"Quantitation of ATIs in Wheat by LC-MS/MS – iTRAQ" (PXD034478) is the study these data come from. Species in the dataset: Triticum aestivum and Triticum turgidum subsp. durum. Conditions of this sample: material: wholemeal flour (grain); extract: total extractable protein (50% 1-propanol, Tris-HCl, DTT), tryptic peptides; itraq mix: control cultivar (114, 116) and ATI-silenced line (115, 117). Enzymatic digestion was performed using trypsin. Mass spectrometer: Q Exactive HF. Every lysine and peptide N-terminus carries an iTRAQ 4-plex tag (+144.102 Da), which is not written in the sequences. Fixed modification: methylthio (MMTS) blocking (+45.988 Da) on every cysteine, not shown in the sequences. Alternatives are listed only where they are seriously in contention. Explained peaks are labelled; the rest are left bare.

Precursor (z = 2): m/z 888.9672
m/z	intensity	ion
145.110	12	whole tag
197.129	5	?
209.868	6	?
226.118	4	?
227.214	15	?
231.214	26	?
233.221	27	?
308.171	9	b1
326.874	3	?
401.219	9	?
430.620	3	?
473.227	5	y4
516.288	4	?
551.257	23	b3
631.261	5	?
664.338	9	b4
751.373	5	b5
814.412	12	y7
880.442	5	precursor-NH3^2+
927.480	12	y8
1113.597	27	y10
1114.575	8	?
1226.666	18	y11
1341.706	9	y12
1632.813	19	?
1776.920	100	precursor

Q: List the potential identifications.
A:
#1 YQDISVLGQRPVEE: 99%